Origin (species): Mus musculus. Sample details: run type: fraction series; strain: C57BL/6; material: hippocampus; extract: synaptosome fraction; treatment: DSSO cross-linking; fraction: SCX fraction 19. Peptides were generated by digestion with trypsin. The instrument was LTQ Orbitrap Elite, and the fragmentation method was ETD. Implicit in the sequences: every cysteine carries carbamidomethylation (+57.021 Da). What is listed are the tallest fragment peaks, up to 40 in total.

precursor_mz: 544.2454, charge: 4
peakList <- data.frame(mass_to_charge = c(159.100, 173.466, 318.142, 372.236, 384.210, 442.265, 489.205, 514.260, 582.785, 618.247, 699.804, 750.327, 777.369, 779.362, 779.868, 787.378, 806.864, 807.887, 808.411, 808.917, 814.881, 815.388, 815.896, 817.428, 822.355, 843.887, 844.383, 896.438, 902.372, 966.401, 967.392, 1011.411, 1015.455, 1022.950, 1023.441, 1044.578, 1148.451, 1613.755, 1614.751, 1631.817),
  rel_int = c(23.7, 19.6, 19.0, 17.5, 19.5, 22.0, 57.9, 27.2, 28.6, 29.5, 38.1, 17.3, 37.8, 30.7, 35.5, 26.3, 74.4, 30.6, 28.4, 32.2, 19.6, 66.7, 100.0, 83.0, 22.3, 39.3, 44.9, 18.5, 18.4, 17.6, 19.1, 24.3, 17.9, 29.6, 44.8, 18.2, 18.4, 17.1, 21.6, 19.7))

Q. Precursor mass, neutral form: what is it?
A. It comes to 2172.952 Da, via (m/z − 1.00728) × 4.

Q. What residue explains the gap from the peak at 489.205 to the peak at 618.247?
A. Taking the difference yields 129.042, in agreement with glutamate (E), residue mass 129.043.

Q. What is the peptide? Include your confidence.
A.
1. ENGNGEYTEHLHSASCQIK: 99%

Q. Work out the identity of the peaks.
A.
318.142 c3
372.236 z3
489.205 c5
514.260 z9²⁺
582.785 z10²⁺
618.247 c6
699.804 c12²⁺
777.369 z7
779.362 z13²⁺
779.868 z13²⁺ isotope
822.355 c15²⁺
843.887 z14²⁺
844.383 z14²⁺ isotope
902.372 c16²⁺
966.401 c17²⁺
1011.411 c9
1022.950 c18²⁺
1148.451 c10

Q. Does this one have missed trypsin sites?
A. No, none.

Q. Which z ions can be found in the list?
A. z3, z7, z9, z10, z13 and z14.

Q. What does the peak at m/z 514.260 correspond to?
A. The signal at m/z 514.260 is annotated z9²⁺: the last 9 residues (LHSASCQIK), charge 2+.